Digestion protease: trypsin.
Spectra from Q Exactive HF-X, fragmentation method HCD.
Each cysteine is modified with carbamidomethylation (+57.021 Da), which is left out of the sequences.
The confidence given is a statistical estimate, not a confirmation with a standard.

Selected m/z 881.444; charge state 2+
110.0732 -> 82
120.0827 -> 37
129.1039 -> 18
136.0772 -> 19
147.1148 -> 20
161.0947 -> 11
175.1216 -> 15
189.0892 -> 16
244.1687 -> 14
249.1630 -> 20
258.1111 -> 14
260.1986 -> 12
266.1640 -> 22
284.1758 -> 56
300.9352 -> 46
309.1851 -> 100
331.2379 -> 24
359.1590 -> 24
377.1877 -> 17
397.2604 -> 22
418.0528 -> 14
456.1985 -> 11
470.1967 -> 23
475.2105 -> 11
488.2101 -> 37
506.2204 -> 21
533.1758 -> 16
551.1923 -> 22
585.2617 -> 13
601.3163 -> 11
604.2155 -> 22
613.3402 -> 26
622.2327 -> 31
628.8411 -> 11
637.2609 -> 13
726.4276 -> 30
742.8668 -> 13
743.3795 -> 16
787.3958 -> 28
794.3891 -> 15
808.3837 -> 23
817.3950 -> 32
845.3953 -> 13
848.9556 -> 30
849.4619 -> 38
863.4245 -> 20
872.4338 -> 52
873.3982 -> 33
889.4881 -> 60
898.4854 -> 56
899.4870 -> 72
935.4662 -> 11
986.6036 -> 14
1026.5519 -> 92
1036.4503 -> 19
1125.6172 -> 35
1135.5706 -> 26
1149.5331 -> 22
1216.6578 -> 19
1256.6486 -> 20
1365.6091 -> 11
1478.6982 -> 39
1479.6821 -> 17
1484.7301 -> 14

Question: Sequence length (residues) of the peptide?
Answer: A total of 15 residues.

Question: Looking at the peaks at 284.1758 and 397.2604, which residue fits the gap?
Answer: Gap of 113.0846 observed, consistent with residue mass 113.0841 for leucine or isoleucine (L/I).

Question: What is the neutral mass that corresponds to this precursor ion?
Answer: By the relation M = (m/z − 1.00728) × 2, M is 1760.873 Da.

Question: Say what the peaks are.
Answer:
147.11  y1
284.18  y2
397.26  y3
613.34  y5
726.43  y6
889.49  y7
1026.55  y8
1125.62  y9
1256.65  y10
628.84  y10++
787.40  y13++
189.09  b2
506.22  b5
637.26  b6
873.40  b8
1036.45  b9
1149.53  b10
1365.61  b12
1478.70  b13
808.38  b14++
129.10  y1-H2O
266.16  y2-H2O
258.11  b3-H2O
359.16  b4-H2O
488.21  b5-H2O
161.09  a2
845.40  a8
872.43  p-H2O++
110.07  H immonium
136.08  Y immonium

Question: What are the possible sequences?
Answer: STSTEMVHYLSELHK (confidence 0.99)

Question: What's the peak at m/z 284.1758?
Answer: m/z 284.1758: y2, the last 2 residues (HK), charge 1+.

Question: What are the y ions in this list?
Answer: y1, y2, y3, y5, y6, y7, y8, y9, y10 and y13.

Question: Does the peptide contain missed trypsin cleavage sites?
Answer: No, none.

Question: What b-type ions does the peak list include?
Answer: b2, b5, b6, b8, b9, b10, b12, b13 and b14.